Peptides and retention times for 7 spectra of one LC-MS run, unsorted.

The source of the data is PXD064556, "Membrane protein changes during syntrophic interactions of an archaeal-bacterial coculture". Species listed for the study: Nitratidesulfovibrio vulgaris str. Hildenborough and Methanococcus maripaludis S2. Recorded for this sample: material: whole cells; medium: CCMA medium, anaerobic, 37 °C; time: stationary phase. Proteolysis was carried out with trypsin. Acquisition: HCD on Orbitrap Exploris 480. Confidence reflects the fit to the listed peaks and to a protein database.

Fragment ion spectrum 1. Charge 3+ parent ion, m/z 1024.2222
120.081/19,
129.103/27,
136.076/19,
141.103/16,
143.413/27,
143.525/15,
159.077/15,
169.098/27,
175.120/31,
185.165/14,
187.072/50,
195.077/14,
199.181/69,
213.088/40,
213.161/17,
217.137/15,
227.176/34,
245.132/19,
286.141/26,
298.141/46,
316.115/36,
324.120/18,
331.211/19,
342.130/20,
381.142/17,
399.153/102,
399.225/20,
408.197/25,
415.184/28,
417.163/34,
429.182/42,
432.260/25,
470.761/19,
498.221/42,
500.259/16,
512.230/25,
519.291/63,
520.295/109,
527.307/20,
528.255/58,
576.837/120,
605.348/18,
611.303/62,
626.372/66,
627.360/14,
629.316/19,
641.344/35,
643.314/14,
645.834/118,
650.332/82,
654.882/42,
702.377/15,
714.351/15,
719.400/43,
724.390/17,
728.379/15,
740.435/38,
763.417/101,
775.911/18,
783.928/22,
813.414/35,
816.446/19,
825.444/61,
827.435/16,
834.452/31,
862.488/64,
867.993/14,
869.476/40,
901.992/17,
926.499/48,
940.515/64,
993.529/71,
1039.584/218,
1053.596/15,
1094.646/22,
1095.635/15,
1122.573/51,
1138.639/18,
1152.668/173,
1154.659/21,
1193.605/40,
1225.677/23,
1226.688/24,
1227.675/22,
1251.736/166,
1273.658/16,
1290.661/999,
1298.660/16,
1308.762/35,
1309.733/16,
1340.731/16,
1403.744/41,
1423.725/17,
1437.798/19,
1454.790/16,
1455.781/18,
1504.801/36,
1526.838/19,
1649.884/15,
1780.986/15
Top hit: IIGNDKVEAVLVGEETIPAEMVIMSTGVR
Conf.: 99%
Ion assignments: 141.103: internal-PA-CO; 159.077: internal-TG; 169.098: internal-PA; 175.120: y1; 185.165: internal-VL-CO; 187.072: internal-GE; 199.181: a2; 213.161: internal-VL; 217.137: internal-IM-CO; 227.176: b2; 245.132: internal-IM; 286.141: internal-VGE; 298.141: internal-PAE; 316.115: internal-GEE; 331.211: y3; 399.225: internal-VEAV; 415.184: internal-VGEE; 417.163: internal-GEET; 429.182: internal-PAEM; 432.260: y4; 470.761: b9²⁺; 519.291: y5; 520.295: b10²⁺; 528.255: internal-PAEMV; 576.837: b11²⁺; 626.372: b12²⁺; 645.834: y12²⁺; 650.332: y6; 654.882: b13²⁺; 702.377: y13²⁺; 719.400: b14²⁺; 740.435: b7; 763.417: y7; 783.928: b15²⁺; 825.444: b16-H2O²⁺; 834.452: b16²⁺; 862.488: y8; 869.476: b8; 940.515: b9; 993.529: y9; 1039.584: b10; 1122.573: y10; 1152.668: b11; 1193.605: y11; 1251.736: b12; 1290.661: y12; 1308.762: b13; 1403.744: y13; 1437.798: b14; 1504.801: y14; 1649.884: b16-H2O; 1780.986: b17
tR = 47.7 min

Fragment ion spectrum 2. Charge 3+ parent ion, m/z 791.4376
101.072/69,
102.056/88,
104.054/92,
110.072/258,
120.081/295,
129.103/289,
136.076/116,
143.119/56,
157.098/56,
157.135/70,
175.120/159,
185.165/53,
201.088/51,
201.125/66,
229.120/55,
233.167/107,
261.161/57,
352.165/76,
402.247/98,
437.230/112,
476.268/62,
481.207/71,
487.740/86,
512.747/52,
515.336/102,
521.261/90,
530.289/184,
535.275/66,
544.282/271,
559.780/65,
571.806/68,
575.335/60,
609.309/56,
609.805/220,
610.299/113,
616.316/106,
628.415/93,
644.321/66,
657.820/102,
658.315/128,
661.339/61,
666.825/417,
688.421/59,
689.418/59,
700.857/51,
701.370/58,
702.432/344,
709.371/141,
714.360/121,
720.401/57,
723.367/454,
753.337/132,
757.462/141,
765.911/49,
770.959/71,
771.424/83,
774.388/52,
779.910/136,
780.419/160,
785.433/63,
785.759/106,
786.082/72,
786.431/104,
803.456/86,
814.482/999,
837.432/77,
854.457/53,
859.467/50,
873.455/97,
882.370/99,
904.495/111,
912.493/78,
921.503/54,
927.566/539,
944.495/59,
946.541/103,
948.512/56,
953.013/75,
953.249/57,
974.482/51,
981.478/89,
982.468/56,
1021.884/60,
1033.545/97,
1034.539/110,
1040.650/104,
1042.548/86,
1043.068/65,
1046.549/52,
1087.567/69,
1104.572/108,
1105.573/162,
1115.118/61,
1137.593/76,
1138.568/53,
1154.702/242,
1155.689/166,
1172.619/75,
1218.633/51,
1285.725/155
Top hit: VDHEKLDHLMNLIGELIINR
Conf.: 99%
Ion assignments: 102.056: E immonium; 104.054: M immonium; 110.072: H immonium; 175.120: y1; 201.125: internal-LD-CO; 229.120: internal-LD; 352.165: b3; 402.247: y3; 481.207: b4; 487.740: b8²⁺; 515.336: y4; 535.275: b9-H2O²⁺; 544.282: b9²⁺; 609.309: b5; 609.805: b10²⁺; 628.415: y5; 657.820: b11-H2O²⁺; 658.315: b11-NH3²⁺; 666.825: b11²⁺; 714.360: b12-H2O²⁺; 723.367: b12²⁺; 757.462: y6; 779.910: b13²⁺; 785.433: p-H2O³⁺; 785.759: p-NH3³⁺; 814.482: y7; 927.566: y8; 946.541: y16²⁺; 974.482: b8; 1040.650: y9; 1087.567: b9; 1154.702: y10; 1285.725: y11
Probably co-isolated: QNAVDRLDEILAETDIVMVAR/3 at m/z 791.09, with 476.268: y4; 575.335: y5; 688.421: y6; 904.495: y8; 1033.545: y9; 1104.572: y10
tR = 49.7 min

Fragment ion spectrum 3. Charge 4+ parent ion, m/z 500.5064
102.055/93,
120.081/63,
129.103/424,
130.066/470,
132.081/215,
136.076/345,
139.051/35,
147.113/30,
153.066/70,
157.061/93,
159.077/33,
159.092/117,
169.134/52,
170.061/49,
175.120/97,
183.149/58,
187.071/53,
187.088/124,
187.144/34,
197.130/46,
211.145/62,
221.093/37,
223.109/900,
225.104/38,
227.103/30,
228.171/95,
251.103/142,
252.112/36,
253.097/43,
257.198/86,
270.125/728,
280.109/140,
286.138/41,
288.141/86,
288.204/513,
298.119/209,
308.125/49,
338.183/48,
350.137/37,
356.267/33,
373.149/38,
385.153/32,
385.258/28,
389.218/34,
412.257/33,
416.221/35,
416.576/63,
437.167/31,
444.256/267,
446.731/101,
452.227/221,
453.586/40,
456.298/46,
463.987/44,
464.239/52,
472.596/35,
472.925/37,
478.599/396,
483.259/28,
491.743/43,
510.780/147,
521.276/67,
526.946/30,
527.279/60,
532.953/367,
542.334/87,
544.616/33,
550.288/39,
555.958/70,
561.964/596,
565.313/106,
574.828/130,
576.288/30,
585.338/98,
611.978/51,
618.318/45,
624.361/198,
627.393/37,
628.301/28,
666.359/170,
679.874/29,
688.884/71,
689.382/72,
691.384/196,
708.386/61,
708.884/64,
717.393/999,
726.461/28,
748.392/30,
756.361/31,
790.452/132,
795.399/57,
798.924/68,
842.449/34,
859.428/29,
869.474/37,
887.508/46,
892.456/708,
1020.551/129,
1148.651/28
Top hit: EWSYGEVKKPETINYR
Conf.: 99%
Ion assignments: 102.055: a1; 136.076: Y immonium; 159.077: internal-GE-CO; 159.092: W immonium; 175.120: y1; 187.071: internal-GE; 221.093: internal-YG; 223.109: internal-SY-CO; 227.103: internal-PE; 228.171: internal-VK; 251.103: internal-SY; 257.198: internal-KK; 286.138: internal-GEV; 298.119: b2-H2O; 308.125: internal-SYG; 338.183: y2; 350.137: internal-YGE; 356.267: internal-VKK; 385.153: b3-H2O; 416.576: y10³⁺; 437.167: internal-SYGE; 446.731: y7²⁺; 452.227: y3; 478.599: y12³⁺; 510.780: y8²⁺; 532.953: y13³⁺; 561.964: y14³⁺; 565.313: y4; 574.828: y9²⁺; 624.361: y10²⁺; 666.359: y5; 679.874: y11-H2O²⁺; 688.884: y11²⁺; 689.382: y11²⁺ isotope; 708.386: y12-H2O²⁺; 708.884: y12-NH3²⁺; 717.393: y12²⁺; 795.399: y6; 798.924: y13²⁺; 842.449: y14²⁺; 892.456: y7; 1020.551: y8; 1148.651: y9
Probably co-isolated: LPVGIVGM[Oxidation]AK/2 at m/z 500.80, with 147.113: y1; 211.145: b2; 521.276: y5; 691.384: y7; 790.452: y8; 887.508: y9
tR = 21.3 min

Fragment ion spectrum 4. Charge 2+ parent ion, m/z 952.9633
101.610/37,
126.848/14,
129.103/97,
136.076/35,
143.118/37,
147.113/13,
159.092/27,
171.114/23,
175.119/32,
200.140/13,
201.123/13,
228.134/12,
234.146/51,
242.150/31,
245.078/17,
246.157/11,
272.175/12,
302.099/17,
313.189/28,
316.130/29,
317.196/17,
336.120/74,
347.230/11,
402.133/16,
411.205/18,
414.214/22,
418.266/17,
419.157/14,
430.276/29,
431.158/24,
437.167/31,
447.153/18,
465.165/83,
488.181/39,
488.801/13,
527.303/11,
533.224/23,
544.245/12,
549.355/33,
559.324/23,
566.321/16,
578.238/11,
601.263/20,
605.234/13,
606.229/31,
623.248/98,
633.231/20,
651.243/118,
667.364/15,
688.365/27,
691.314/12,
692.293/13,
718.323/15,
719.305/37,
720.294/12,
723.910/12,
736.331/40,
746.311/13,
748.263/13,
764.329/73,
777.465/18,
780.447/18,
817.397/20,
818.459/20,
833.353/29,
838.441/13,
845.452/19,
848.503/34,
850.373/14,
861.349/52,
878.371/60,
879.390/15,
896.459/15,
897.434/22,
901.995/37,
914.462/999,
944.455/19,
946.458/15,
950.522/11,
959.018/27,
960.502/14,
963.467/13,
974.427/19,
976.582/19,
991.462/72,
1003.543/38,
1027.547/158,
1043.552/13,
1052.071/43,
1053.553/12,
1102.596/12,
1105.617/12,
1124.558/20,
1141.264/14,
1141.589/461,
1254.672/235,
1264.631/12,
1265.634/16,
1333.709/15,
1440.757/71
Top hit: YGDEWINIPEEELAAR
Conf.: 99%
Ion assignments: 136.076: Y immonium; 159.092: W immonium; 175.119: y1; 200.140: internal-IN-CO; 228.134: internal-IN; 245.078: internal-DE; 246.157: y2; 302.099: internal-GDE; 316.130: internal-EW; 317.196: y3; 336.120: b3; 414.214: internal-WIN; 430.276: y4; 431.158: internal-DEW; 437.167: a4; 447.153: b4-H2O; 465.165: b4; 488.181: internal-GDEW; 527.303: internal-WINI; 544.245: internal-DEWI; 559.324: y5; 623.248: a5; 633.231: b5-H2O; 651.243: b5; 688.365: y6; 736.331: a6; 746.311: b6-H2O; 764.329: b6; 850.373: a7; 861.349: b7-NH3; 878.371: b7; 896.459: y8-H2O; 897.434: y8-NH3; 914.462: y8; 963.467: a8; 974.427: b8-NH3; 991.462: b8; 1027.547: y9; 1124.558: y10-NH3; 1141.589: y10; 1254.672: y11; 1440.757: y12
tR = 39.2 min

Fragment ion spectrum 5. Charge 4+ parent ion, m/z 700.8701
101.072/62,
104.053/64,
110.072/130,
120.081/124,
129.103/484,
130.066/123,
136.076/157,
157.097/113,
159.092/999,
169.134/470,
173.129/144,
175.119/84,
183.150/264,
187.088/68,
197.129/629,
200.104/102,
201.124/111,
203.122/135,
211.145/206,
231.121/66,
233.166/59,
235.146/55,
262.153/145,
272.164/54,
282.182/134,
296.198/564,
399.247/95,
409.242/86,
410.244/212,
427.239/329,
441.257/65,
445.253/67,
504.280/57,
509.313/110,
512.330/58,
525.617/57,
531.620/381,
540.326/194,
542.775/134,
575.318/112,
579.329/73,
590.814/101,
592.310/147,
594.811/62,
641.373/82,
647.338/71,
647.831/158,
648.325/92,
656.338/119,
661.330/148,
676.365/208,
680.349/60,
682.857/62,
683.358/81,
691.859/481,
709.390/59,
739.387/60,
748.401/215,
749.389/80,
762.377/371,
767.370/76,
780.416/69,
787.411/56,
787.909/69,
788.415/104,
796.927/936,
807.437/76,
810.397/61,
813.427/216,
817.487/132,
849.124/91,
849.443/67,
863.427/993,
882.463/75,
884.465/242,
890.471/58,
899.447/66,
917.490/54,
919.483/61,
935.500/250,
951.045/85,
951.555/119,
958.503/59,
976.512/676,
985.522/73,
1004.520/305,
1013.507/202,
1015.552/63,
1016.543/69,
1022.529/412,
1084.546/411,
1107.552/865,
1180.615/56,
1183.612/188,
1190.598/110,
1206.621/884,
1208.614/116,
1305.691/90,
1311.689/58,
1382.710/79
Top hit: GVVSVHIDQSWPLAQVAEAHTALESR
Conf.: 99%
Ion assignments: 101.072: Q immonium; 110.072: H immonium; 129.103: a2; 157.097: b2; 159.092: W immonium; 175.119: y1; 183.150: internal-PL-CO; 200.104: internal-AQ; 211.145: internal-PL; 262.153: y2; 282.182: internal-PLA; 410.244: internal-PLAQ; 504.280: y4; 509.313: internal-PLAQV; 531.620: y15³⁺; 542.775: y10²⁺; 575.318: y5; 579.329: b6; 592.310: y11²⁺; 647.338: y12-H2O²⁺; 647.831: y12-NH3²⁺; 656.338: y12²⁺; 676.365: y6; 682.857: y13-H2O²⁺; 683.358: y13-H2O²⁺ isotope; 691.859: y13²⁺; 748.401: y14²⁺; 788.415: y15-NH3²⁺; 796.927: y15²⁺; 807.437: b8; 813.427: y7; 884.465: y8; 917.490: b9-H2O; 935.500: b9; 985.522: b19-H2O²⁺; 1004.520: b10-H2O; 1013.507: y9; 1022.529: b10; 1084.546: y10; 1180.615: a11; 1183.612: y11; 1190.598: b11-H2O; 1208.614: b11; 1382.710: y13
tR = 36.3 min

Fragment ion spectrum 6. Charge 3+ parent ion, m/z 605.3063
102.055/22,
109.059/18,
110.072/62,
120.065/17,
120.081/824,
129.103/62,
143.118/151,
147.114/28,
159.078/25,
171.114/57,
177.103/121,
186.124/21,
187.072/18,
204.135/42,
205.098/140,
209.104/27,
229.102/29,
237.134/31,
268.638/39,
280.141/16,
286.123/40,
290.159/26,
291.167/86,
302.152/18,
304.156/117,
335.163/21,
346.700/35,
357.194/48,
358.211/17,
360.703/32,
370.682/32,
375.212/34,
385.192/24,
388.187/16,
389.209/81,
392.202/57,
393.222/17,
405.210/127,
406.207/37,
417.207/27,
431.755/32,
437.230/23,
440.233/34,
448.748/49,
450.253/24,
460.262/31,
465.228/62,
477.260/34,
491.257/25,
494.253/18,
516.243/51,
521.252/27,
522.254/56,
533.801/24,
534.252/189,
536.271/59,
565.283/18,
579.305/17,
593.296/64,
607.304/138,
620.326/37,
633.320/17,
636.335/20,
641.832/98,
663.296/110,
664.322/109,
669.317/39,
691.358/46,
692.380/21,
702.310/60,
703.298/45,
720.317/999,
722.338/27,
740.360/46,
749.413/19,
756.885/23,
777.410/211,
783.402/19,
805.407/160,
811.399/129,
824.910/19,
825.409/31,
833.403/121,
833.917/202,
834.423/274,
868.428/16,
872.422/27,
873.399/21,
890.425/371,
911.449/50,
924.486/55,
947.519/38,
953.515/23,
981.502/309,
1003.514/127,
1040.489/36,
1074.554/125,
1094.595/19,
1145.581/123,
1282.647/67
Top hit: FGPMVHAALGIGEENSGK
Conf.: 99%
Ion assignments: 102.055: E immonium; 110.072: H immonium; 120.081: F immonium; 129.103: y1-H2O; 143.118: internal-LG-CO; 147.114: y1; 159.078: internal-GE-CO; 171.114: internal-LG; 177.103: a2; 186.124: y2-H2O; 187.072: internal-GE; 204.135: y2; 205.098: b2; 209.104: internal-HA; 229.102: internal-PM; 237.134: internal-VH; 280.141: internal-HAA; 286.123: internal-GPM; 291.167: y3; 302.152: b3; 335.163: b6²⁺; 370.682: b7²⁺; 385.192: internal-GPMV; 388.187: y4-NH3; 405.210: y4; 406.207: b8²⁺; 417.207: y8²⁺; 465.228: internal-PMVH; 491.257: b10²⁺; 516.243: y5-H2O; 534.252: y5; 536.271: internal-PMVHA; 607.304: internal-PMVHAA; 633.320: y13-NH3²⁺; 641.832: y13²⁺; 663.296: y6; 669.317: b6; 691.358: y14²⁺; 702.310: y7-H2O; 703.298: y7-NH3; 720.317: y7; 722.338: b7-H2O; 740.360: b7; 756.885: y15²⁺; 783.402: a8; 805.407: y16²⁺; 811.399: b8; 824.910: y17-H2O²⁺; 825.409: y17-NH3²⁺; 833.403: y8; 833.917: y17²⁺; 834.423: y17²⁺ isotope; 872.422: y9-H2O; 873.399: y9-NH3; 890.425: y9; 924.486: b9; 981.502: b10; 1003.514: y10; 1074.554: y11; 1094.595: b11; 1145.581: y12; 1282.647: y13
tR = 26.7 min

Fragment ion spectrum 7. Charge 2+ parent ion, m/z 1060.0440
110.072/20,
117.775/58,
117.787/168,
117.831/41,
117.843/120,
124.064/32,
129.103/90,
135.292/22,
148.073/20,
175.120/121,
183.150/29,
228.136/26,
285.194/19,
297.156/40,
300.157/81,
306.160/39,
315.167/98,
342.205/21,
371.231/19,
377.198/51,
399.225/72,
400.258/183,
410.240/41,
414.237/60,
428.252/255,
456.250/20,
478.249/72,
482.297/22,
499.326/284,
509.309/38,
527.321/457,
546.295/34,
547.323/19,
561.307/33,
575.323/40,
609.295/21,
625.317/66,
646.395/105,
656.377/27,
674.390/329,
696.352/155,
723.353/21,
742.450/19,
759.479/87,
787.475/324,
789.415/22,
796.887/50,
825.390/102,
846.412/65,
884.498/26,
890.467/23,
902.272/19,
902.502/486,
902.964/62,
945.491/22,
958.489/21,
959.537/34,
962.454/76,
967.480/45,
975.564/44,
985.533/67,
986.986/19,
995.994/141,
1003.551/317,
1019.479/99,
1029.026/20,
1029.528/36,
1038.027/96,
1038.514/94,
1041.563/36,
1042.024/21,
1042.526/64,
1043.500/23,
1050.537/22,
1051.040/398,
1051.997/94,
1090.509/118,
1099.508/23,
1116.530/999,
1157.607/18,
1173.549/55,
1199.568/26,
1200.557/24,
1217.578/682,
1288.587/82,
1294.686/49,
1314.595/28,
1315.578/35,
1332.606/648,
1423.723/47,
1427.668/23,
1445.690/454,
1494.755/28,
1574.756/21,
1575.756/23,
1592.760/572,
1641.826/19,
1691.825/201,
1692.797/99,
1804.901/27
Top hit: KGEIVFLDTPGHEAFTAMR
Conf.: 99%
Ion assignments: 110.072: H immonium; 175.120: y1; 297.156: b3-H2O; 300.157: internal-GEI; 306.160: y2; 315.167: b3; 342.205: internal-EIV; 377.198: y3; 399.225: internal-GEIV; 400.258: a4; 410.240: b4-H2O; 428.252: b4; 478.249: y4; 499.326: a5; 509.309: b5-H2O; 527.321: b5; 609.295: y11²⁺; 625.317: y5; 646.395: a6; 656.377: b6-H2O; 674.390: b6; 696.352: y6; 723.353: y13²⁺; 759.479: a7; 787.475: b7; 796.887: y14²⁺; 825.390: y7; 846.412: y15²⁺; 884.498: b8-H2O; 902.502: b8; 902.964: y16²⁺; 962.454: y8; 967.480: y17²⁺; 985.533: b9-H2O; 986.986: y18-H2O²⁺; 995.994: y18²⁺; 1003.551: b9; 1019.479: y9; 1051.040: p-H2O²⁺; 1099.508: y10-NH3; 1116.530: y10; 1199.568: y11-H2O; 1200.557: y11-NH3; 1217.578: y11; 1294.686: b12; 1314.595: y12-H2O; 1315.578: y12-NH3; 1332.606: y12; 1423.723: b13; 1427.668: y13-H2O; 1445.690: y13; 1494.755: b14; 1574.756: y14-H2O; 1575.756: y14-H2O isotope; 1592.760: y14; 1641.826: b15; 1691.825: y15; 1804.901: y16
tR = 29.5 min